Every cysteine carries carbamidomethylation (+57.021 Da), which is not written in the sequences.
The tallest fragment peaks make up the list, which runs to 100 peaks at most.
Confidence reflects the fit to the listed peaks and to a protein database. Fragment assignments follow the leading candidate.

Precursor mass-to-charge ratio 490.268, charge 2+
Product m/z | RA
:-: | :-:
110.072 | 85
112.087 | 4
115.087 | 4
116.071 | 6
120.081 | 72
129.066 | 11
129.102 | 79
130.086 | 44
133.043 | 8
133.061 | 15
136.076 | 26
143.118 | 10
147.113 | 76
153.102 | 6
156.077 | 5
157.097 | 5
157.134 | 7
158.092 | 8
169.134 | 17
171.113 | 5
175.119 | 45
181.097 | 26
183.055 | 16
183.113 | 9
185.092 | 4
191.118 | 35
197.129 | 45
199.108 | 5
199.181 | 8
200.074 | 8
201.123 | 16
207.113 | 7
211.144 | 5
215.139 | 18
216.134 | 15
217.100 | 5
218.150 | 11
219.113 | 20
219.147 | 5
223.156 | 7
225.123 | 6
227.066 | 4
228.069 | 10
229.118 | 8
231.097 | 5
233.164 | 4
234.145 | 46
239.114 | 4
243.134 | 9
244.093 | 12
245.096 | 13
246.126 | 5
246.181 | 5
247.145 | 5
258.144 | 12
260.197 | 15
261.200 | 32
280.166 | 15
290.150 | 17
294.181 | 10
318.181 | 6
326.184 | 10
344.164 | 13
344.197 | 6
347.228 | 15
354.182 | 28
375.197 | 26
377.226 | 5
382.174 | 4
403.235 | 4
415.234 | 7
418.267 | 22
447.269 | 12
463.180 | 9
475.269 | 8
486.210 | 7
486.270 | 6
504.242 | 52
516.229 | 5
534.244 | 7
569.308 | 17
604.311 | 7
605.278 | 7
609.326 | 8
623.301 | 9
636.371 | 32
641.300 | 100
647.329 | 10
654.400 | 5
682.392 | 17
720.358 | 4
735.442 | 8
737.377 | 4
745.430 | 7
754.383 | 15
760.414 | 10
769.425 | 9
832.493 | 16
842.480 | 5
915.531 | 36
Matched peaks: [(147.113, "y1 +K"), (234.145, "y2 +S"), (347.228, "y3 +L"), (418.267, "y4 +A"), (636.371, "y6 +FA"), (735.442, "y7 +V"), (832.493, "y8 +P"), (245.096, "b2 +M(+15.99)P"), (344.164, "b3 +V"), (129.102, "y1-H2O"), (130.086, "y1-NH3"), (216.134, "y2-H2O"), (201.123, "y4-NH3²⁺"), (181.097, "b2-CH4SO"), (280.166, "b3-CH4SO"), (569.308, "b6-CH4SO"), (682.392, "b7-CH4SO"), (769.425, "b8-CH4SO"), (217.100, "a2"), (290.150, "internal FAA"), (318.181, "internal VFA"), (344.197, "internal PVF"), (403.235, "internal FAAL"), (415.234, "internal PVFA"), (486.270, "internal PVFAA"), (120.081, "F immonium")]
Suggested sequence: M(+15.99)PVFAALSK
Conf.: 0.99
PTMs: oxidation on M1; Elemental formula: C45H74N10O12S; Monoisotopic mass: 978.5208 Da; Explained intensity: 37%; Bond coverage: 7 of 8; Order not shown by the fragments: F4-A5

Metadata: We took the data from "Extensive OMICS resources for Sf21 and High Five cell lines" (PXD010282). Organisms in this study: Spodoptera frugiperda and Trichoplusia ni. Recorded for this sample: strain: Sf21; material: cells; extract: tryptic peptides, high pH reversed-phase prefractionated; method: MaxQuant Andromeda peak list, HCD FTMS. Proteins were cut into peptides with trypsin. Multiply charged fragments may be listed at their singly charged m/z, since the data were charge-deconvoluted.